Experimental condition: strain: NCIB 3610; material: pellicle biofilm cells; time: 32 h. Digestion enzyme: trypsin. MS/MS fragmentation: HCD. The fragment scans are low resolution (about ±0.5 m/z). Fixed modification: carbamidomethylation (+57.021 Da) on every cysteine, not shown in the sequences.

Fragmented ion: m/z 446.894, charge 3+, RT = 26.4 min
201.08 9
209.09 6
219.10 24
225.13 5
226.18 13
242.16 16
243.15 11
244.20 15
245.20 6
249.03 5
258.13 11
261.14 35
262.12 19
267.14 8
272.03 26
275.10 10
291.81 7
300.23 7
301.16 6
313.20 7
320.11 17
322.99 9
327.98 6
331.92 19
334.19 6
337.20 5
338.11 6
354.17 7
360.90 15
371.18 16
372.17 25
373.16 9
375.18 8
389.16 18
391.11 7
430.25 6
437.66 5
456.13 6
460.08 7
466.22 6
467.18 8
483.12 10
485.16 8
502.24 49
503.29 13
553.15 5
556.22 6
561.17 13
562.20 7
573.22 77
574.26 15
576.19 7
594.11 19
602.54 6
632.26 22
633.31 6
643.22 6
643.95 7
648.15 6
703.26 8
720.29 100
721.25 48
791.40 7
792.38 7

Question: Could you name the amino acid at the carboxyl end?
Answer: Lysine, written K.

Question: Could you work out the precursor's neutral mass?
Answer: Mass (neutral) 1337.660 Da, computed as (m/z − 1.00728) × 3.

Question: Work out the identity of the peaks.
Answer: {"b2-H2O": 249.03, "b2": 267.14, "b3-H2O": 320.11, "b3": 338.11, "b6++": 354.17, "y3": 375.18, "b4": 466.22, "b9++": 483.12, "y5": 561.17, "b5-H2O": 576.19, "b5": 594.11, "y6": 632.26, "y6 13C": 633.31}

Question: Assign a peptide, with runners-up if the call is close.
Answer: {"EHAQQLADALDK": 0.99}

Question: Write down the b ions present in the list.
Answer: b2, b3, b4, b5, b6 and b9.